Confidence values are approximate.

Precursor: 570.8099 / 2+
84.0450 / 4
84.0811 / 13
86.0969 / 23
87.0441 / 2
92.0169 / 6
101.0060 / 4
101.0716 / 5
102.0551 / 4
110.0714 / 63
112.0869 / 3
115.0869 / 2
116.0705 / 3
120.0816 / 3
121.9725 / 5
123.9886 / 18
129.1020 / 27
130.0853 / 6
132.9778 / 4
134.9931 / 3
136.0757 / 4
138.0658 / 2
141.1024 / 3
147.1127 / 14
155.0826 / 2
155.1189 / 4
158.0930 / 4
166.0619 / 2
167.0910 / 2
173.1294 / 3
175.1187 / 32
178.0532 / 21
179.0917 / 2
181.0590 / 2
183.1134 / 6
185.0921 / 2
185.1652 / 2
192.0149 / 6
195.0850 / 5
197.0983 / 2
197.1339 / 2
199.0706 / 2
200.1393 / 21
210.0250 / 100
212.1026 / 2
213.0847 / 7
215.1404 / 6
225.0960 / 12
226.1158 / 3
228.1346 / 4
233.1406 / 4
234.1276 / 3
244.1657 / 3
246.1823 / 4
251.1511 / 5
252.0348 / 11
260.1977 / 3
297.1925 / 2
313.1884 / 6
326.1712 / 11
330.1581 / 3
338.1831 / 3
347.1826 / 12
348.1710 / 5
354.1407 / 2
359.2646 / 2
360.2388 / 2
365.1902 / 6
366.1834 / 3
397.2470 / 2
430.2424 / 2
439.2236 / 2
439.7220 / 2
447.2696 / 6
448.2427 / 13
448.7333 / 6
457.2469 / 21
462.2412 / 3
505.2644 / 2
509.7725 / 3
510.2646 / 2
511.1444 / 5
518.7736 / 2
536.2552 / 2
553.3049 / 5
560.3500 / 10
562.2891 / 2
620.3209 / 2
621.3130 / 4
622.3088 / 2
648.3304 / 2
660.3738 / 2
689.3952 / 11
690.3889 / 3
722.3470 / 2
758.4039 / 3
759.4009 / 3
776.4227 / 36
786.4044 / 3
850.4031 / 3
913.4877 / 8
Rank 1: NLHSEISGKR
Reliability: very strong, 99%
Mods: none; Species: Mus musculus; Observed mass: 1139.605 Da
Fragment matches: 175.12 (y1+) | 360.24 (y3+) | 447.27 (y4+) | 560.35 (y5+) | 689.40 (y6+) | 776.42 (y7+) | 913.49 (y8+) | 457.25 (y8++) | 228.13 (b2+) | 365.19 (b3+) | 158.09 (y1-NH3+) | 430.24 (y4-NH3+) | 758.40 (y7-H2O+) | 759.40 (y7-NH3+) | 448.24 (y8-H2O++) | 448.73 (y8-NH3++) | 347.18 (b3-H2O+) | 348.17 (b3-NH3+) | 200.14 (a2+) | 562.29 (prec-NH3++) | 338.18 (int. LHS) | 354.14 (int. HSE) | 84.05 (E-H2O immonium) | 84.08 (K-NH3 immonium) | 86.10 (L/I immonium) | 102.06 (E immonium) | 110.07 (H immonium) | 112.09 (R-NH3 immonium)

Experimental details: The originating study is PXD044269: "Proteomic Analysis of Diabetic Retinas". Source species: Mus musculus. Sample details: strain: C57BL/6J; material: retina; extract: global proteome (no glycan enrichment). enzyme=trypsin. Acquisition details: instrument LTQ Orbitrap Velos, fragmentation HCD.